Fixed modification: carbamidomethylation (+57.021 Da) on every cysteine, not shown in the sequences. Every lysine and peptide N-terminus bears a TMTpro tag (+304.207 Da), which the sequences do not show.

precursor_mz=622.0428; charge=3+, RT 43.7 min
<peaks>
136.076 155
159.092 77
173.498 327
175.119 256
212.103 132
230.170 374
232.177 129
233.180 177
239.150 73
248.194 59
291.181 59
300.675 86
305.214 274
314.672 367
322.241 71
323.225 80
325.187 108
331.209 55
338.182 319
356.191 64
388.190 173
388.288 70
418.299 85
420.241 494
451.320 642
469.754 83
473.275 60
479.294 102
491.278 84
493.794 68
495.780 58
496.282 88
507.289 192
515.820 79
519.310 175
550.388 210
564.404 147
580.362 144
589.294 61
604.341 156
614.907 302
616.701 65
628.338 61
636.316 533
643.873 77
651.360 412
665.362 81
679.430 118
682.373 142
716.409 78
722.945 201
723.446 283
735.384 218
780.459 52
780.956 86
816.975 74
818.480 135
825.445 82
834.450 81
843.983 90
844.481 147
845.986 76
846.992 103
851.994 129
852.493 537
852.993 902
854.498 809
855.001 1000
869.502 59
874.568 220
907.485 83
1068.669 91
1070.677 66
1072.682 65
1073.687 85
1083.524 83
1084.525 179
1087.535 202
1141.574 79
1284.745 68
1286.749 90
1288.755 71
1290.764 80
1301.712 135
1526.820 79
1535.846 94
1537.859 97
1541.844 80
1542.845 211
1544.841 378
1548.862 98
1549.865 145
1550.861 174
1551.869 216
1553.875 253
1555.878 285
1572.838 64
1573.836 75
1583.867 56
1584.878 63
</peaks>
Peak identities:
* 305.214 = cleaved tag
* 420.241 = b1
* 451.320 = y1
* 495.780 = b6++
* 550.388 = y2
* 614.907 = y8++
* 636.316 = b3
* 722.945 = y10++
* 723.446 = y10++ 13C
* 735.384 = b4
* 834.450 = b5
* 874.568 = y5
Likeliest peptide: DTDVVRPNIVK [almost certain, 99%]
Modified residues: only the fixed ones
Molecular formula: C70[13C]14H144N18[15N]4O24
Calculated monoisotopic mass: 1863.1075 Da
Explained intensity: 20%
Backbone bonds with an ion: 7 of 10
Organism: Rattus norvegicus

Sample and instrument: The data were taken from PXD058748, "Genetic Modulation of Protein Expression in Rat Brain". In terms of species, the sample is from Rattus norvegicus. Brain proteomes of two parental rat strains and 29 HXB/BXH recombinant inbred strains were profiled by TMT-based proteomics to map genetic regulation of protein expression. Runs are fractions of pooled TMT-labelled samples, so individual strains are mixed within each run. Sample conditions: material: whole brain. The peptides result from digestion with trypsin. Instrument: Orbitrap Fusion, HCD.